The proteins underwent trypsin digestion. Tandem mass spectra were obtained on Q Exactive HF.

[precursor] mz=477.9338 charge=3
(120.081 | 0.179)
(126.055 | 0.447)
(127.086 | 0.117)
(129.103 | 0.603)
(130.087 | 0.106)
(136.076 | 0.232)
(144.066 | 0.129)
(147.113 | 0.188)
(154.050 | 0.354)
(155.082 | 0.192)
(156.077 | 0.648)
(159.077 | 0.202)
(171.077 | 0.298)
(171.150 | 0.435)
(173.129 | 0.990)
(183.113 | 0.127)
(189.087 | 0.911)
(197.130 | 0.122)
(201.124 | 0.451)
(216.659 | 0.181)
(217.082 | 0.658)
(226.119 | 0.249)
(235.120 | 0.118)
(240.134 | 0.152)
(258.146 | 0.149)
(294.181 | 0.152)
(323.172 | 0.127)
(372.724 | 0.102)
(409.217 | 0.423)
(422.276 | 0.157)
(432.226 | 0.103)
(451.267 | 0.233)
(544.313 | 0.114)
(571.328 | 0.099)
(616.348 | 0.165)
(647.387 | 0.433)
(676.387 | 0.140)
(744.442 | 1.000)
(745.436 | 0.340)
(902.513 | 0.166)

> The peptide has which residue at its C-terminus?
Lysine [K].

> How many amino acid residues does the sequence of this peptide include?
Peptide length = 13 residues.

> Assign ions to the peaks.
y1	147.113
y2	294.181
y3	422.276
y5	647.387
y6	744.442
y6^2	372.724
y8	902.513
b2	217.082
y1-H2O	129.103
y1-NH3	130.087
a2	189.087
internal SLG-H2O	240.134
internal SLG	258.146
internal PPQ	323.172
internal PPQK	451.267
Imm-F	120.081

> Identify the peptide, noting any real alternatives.
SEISLGTPPQKFK
Reliability: confident, 99%

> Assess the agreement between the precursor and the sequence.
Theoretical m/z = 477.9329, thus error = +1.8 ppm.

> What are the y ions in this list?
y1, y2, y3, y5, y6 and y8.

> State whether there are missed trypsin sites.
n = 1; after K11.